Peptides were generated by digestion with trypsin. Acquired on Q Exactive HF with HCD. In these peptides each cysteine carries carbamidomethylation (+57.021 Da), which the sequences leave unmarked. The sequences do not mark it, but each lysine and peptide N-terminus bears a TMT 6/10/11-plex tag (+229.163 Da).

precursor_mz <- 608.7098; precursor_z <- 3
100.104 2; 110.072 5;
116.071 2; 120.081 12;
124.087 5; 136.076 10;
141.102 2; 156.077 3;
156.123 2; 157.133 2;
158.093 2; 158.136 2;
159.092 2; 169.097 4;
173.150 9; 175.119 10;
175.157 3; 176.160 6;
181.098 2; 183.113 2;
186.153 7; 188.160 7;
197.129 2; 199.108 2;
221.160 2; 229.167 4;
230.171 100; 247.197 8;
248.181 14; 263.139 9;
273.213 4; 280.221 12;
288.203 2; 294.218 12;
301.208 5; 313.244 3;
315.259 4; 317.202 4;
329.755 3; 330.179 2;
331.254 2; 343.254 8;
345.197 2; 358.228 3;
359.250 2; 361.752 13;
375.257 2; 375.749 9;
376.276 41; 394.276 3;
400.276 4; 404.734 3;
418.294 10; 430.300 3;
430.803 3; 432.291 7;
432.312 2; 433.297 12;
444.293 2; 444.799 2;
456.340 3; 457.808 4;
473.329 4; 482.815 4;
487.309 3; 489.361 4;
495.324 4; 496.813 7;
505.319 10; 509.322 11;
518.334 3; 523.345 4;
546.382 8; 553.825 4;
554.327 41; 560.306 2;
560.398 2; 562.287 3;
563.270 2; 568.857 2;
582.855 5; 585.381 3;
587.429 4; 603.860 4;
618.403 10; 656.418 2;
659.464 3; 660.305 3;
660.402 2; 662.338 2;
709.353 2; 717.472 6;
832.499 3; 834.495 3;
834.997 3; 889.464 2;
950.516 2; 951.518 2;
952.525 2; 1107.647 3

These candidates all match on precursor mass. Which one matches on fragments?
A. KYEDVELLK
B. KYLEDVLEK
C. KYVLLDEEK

Pick B, KYLEDVLEK. Series b and y, matched ions: 5 for A, 14 for B and 6 for C.

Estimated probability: 99%
Labelled peaks: y1+ 376.276, y2+ 505.319, y3+ 618.403, y4+ 717.472, y5+ 832.499, b1+ 587.429, b1++ 294.218, b2++ 375.749, b3++ 432.291, b4++ 496.813, b5+ 1107.647, b5++ 554.327, b6++ 603.860, b7++ 660.402, y1-NH3+ 359.250, y2-H2O+ 487.309, imm. Y 136.076, intact tag 230.171